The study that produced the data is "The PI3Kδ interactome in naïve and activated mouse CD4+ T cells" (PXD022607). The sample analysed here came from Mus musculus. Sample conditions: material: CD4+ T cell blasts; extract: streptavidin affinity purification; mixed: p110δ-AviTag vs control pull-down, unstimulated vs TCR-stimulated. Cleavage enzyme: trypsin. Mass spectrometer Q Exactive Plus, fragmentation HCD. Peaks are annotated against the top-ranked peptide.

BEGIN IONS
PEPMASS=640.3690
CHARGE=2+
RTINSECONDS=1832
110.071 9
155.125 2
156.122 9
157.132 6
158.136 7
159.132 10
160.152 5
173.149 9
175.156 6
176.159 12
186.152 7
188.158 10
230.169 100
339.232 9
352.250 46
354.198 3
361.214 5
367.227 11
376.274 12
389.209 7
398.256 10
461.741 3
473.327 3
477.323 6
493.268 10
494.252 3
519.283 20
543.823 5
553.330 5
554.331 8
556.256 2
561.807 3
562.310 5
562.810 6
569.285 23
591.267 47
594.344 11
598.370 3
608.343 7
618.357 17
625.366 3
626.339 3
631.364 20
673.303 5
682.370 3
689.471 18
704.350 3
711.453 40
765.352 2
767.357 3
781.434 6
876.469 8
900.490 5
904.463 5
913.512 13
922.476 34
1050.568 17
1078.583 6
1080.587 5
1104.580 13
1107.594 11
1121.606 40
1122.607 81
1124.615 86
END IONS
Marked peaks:
tag ion 230.169
b3 591.267
prec-H2O(2+) 631.364
y4 689.471
y6 913.512
y1 376.274
b1 367.227
a1 339.232
imm. H 110.071
a6 876.469
y2 477.323
b6 904.463
b4 704.350
Best match: (tmt)-HSDLVTK(tmt) with a sodium ion in place of a proton (+21.982 Da) (unlocalised), probability 90%
Source protein: Acetyl-CoA carboxylase 1 (Acaca, Q5SWU9)
Location: 1428-1434